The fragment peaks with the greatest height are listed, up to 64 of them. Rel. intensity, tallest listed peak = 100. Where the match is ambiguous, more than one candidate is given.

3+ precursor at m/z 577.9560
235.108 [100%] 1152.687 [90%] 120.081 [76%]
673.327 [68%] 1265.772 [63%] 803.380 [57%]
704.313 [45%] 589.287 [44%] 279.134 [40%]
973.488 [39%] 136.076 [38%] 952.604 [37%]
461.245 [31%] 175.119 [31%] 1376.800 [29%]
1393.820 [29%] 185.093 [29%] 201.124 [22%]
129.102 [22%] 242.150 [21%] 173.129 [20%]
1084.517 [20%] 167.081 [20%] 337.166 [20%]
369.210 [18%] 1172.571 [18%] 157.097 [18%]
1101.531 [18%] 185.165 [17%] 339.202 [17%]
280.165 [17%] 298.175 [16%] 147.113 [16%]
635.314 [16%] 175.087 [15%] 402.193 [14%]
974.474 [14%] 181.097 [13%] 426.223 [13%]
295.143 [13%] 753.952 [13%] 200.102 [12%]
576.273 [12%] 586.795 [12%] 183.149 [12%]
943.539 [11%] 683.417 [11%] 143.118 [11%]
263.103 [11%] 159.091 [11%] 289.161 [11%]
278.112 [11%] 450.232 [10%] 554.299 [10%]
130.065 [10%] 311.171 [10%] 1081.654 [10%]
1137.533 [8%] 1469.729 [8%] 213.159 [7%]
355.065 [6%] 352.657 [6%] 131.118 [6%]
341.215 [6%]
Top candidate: DFPSIAQGIVDYHNR
Conf.: secure, 99%
PTMs: none
Molecular formula: C77H114N22O24
Mass error: +4.9 ppm
Cleavages seen: 10 of 14
Measured neutral mass: 1730.846 Da
Annotation: 175.119 [y1], 289.161 [y2], 426.223 [y3], 589.287 [y4], 295.143 [y4²⁺], 704.313 [y5], 352.657 [y5²⁺], 803.380 [y6], 402.193 [y6²⁺], 973.488 [y8], 1101.531 [y9], 1172.571 [y10], 586.795 [y10²⁺], 1469.729 [y13], 263.103 [b2], 1084.517 [y9-NH3], 235.108 [a2], 280.165 [int PSI-H2O], 298.175 [int PSI], 369.210 [int PSIA], 120.081 [imm F], 136.076 [imm Y]

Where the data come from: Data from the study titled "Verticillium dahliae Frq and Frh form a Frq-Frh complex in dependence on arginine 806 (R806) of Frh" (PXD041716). Sample origin: Verticillium dahliae JR2. Conditions of this sample: strain: JR2; material: mycelium; medium: simulated xylem medium; time: 2 days; extract: GFP pull-down eluate. Proteins were cut into peptides with trypsin. Spectra from Q Exactive HF. Peaks come from MaxQuant's processed lists, in which most multiply charged fragments are given as 1+.